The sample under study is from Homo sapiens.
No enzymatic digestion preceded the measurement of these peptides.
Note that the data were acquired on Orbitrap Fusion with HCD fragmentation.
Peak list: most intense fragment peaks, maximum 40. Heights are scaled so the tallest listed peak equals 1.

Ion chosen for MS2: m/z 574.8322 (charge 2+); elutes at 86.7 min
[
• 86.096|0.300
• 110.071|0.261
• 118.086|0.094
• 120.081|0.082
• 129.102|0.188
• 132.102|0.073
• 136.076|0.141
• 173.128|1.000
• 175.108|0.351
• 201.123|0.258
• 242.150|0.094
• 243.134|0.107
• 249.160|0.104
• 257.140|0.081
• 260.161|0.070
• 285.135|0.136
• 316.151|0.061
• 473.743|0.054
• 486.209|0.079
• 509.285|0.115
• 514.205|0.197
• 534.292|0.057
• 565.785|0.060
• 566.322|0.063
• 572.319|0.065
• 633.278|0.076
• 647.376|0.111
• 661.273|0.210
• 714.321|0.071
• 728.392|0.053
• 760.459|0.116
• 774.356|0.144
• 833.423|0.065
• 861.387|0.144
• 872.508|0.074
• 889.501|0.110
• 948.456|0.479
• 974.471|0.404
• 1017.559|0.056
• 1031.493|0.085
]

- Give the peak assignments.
  y1: 132.102
y2: 260.161
y7: 872.508
b4: 534.292
b5: 647.376
b6: 760.459
b7: 889.501
b8: 1017.559
b8++: 509.285
y2-H2O: 242.150
y2-NH3: 243.134
a2: 249.160
prec-NH3++: 566.322
Imm-L/I: 86.096
Imm-Y: 136.076

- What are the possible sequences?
  * YLKEILEQL (99%)
Probable second peptide in the scan: SLDNFHFIGV/2 at m/z 574.79, with y1 118.086, y2 175.108, b2 201.123, b3 316.151, y5 572.319, b6 714.321, b7 861.387, y8 948.456, b8 974.471, b9 1031.493